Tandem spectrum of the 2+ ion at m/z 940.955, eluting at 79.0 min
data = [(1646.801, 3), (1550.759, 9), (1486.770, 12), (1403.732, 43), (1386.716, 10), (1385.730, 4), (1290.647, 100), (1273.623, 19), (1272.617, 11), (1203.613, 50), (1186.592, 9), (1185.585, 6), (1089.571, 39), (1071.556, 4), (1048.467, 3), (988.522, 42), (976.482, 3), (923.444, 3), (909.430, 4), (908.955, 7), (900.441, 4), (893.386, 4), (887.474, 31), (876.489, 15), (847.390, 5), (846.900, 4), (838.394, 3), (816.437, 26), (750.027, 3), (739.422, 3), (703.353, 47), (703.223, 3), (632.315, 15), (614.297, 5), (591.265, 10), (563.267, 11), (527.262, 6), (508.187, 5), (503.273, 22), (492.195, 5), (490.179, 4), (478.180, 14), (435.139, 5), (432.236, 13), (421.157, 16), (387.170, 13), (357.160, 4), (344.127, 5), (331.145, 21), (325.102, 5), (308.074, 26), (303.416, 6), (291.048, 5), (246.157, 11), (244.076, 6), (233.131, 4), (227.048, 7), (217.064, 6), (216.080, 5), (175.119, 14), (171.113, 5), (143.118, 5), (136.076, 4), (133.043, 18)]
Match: AVC[Propionamide]M[Oxidation]LSNTTAVAEAWAR, 0.99
Modifications: propionamide on C3 and oxidation on M4; Elemental formula: C79H129N23O26S2; Theoretical neutral mass: 1879.8921 Da; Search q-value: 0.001; Taxon: Homo sapiens; Observed mass: 1879.895 Da; Residues whose order the peaks leave open: A1-V2, C3-M4, L5-V11
What each peak is: a(2) at 143.118, b(2) at 171.113, y(1) at 175.119, y(2) at 246.157, y(3) at 432.236, b(4) at 492.195, y(4) at 503.273, y(5) at 632.315, y(6) at 703.353, y(15)-H2O^2+ at 846.900, y(15)-NH3^2+ at 847.390, prec-CH4SO^2+ at 908.955, y(15)-CH4SO at 1646.801

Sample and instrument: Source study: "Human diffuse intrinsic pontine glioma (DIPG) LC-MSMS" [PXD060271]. Sample from Homo sapiens. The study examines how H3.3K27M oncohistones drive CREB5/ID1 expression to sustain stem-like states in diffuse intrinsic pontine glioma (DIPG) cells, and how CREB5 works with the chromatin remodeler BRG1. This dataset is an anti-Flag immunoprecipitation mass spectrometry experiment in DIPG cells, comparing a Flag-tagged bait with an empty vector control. Protease for the digest: trypsin. Spectra were acquired by HCD fragmentation; the instrument was Q Exactive HF.